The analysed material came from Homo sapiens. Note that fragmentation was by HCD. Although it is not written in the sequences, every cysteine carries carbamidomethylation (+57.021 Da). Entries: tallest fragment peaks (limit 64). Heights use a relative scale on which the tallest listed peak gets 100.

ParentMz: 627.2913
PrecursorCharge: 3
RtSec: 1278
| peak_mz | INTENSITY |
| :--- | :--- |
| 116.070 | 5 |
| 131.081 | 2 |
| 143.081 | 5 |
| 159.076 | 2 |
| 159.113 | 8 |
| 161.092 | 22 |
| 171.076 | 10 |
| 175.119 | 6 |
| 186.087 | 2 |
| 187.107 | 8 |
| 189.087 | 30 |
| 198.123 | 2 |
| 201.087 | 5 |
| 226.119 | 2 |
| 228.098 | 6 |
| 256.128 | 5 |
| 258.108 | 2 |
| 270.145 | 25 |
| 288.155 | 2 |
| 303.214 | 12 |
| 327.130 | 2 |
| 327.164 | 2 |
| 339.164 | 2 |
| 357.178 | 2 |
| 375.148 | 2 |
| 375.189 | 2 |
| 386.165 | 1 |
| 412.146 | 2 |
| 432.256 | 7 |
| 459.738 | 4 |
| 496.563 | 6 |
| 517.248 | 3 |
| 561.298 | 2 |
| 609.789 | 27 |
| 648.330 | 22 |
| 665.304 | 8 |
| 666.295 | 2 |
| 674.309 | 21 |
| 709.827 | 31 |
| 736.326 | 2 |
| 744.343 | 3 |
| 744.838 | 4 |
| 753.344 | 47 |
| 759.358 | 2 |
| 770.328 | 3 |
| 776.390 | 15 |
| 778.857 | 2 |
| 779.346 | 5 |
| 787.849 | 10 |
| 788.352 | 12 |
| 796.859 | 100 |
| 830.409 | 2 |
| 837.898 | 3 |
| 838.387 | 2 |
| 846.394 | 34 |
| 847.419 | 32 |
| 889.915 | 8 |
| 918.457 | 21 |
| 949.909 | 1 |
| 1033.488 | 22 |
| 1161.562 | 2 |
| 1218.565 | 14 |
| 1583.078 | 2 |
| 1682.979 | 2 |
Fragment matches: 175.119 (y1 +R); 303.214 (y2 +K); 432.256 (y3 +E); 561.298 (y4 +E); 648.330 (y5 +S); 776.390 (y6 +Q); 847.419 (y7 +A); 918.457 (y8 +A); 459.738 (y8++); 1033.488 (y9 +D); 517.248 (y9++); 1218.565 (y11 +GQ); 609.789 (y11++); 674.309 (y12++ +Q(deam)); 709.827 (y13++ +A); 753.344 (y14++ +S); 796.859 (y15++ +S); 846.394 (y16++ +V); 889.915 (y17++ +S); 189.087 (b2 +TS); 288.155 (b3 +V); 375.189 (b4 +S); 759.358 (y6-NH3); 665.304 (y12-H2O++); 744.343 (y14-H2O++); 744.838 (y14-NH3++); 787.849 (y15-H2O++); 788.352 (y15-NH3++); 171.076 (b2-H2O); 270.145 (b3-H2O); 357.178 (b4-H2O); 161.092 (a2); 131.081 (int(SA-CO)); 143.081 (int(AA)); 159.076 (int(SA)); 159.113 (int(SV-CO)); 186.087 (int(GQ)); 187.107 (int(SV)); 201.087 (int(AQ(deam))); 258.108 (int(AQ(deam)G)); 375.148 (int(SSAQ(deam))); 386.165 (int(AQ(deam)GQ))
Best candidate: TSVSSAQ(deam)GQDAAQSEEKR - 99%
PTMs: deamidation on Q7; Molecular formula: C73H122N24O34; Monoisotopic mass: 1878.8555 Da; Bonds covered: 16 of 17; Protein: Cornulin (CRNN, Q9UBG3); Position in protein: 462-479; Protein's organism: Homo sapiens; Observed mass: 1878.852 Da